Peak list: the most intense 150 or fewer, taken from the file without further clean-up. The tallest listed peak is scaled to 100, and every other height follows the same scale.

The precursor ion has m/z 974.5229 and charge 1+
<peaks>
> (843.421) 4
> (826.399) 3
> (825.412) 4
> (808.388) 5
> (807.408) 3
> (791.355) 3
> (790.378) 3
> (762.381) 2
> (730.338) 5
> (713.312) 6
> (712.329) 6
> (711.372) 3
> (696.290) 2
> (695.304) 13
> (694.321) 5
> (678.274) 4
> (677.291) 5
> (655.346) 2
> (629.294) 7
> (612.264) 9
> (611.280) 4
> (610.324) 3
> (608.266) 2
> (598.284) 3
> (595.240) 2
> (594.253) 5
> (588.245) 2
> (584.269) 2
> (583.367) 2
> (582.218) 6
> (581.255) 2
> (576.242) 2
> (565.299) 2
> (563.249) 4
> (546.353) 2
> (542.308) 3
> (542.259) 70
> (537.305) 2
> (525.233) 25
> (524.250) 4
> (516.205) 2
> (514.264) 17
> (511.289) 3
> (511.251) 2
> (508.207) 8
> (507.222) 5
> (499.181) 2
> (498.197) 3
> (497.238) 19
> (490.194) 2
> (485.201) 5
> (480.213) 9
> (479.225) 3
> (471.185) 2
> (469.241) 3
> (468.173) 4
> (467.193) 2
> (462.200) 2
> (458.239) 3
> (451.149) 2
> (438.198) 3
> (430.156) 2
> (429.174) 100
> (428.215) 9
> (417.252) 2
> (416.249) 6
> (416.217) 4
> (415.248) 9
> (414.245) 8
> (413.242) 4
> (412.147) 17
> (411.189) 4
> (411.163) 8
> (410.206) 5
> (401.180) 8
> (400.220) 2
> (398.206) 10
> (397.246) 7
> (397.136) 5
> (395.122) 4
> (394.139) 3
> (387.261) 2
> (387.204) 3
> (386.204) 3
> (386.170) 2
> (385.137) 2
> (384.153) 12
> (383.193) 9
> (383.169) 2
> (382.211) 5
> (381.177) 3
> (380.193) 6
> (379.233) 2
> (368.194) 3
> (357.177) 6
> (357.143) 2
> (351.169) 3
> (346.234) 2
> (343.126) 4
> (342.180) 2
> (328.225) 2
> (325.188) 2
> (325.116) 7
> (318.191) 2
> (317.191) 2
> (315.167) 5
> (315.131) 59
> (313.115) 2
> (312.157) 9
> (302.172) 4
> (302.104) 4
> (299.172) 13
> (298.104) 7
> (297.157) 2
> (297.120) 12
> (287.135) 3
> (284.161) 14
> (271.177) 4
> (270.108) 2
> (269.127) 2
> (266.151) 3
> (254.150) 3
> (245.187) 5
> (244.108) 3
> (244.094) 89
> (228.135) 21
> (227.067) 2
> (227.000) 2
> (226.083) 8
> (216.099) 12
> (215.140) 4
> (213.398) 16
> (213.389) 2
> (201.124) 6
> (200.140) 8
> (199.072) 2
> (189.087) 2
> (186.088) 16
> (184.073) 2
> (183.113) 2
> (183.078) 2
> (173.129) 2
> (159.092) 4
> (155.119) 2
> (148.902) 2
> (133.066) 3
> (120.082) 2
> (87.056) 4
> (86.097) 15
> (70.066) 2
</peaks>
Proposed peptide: NEANISTLL
Assignment confidence: 0.99
Molecular formula: C41H71N11O16
Share of listed intensity explained: 59%
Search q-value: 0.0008
Residues whose order the peaks leave open: N1-E2
Peak labels: 245.187 (y2), 346.234 (y3), 546.353 (y5), 244.094 (b2), 315.131 (b3), 429.174 (b4), 542.259 (b5), 629.294 (b6), 730.338 (b7), 843.421 (b8), 328.225 (y3-18), 411.163 (b4-18), 412.147 (b4-17), 524.250 (b5-18), 525.233 (b5-17), 611.280 (b6-18), 612.264 (b6-17), 712.329 (b7-18), 713.312 (b7-17), 825.412 (b8-18), 826.399 (b8-17), 87.056 (a1), 216.099 (a2), 287.135 (a3), 401.180 (a4), 514.264 (a5), 173.129 (int. IS-28), 183.113 (int. IS-18), 186.088 (int. AN), 189.087 (int. ST), 200.140 (int. NI-28), 201.124 (int. IS), 215.140 (int. TL), 228.135 (int. NI), 284.161 (int. IST-18), 297.157 (int. NIS-18), 299.172 (int. ANI), 302.172 (int. IST), 315.167 (int. NIS), 386.204 (int. ANIS), 416.217 (int. NIST), 428.215 (int. EANI), 86.097 (imm(L/I))

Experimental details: Species: Homo sapiens. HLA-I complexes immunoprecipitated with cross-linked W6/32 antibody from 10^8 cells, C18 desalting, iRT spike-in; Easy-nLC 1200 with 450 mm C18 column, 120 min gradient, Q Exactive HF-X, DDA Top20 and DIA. The sample: strain: HAP1; material: cultured cells; extract: HLA class I immunopeptides (W6/32 immunoprecipitation). The samples were not digested with a protease. Fragmentation was carried out by HCD.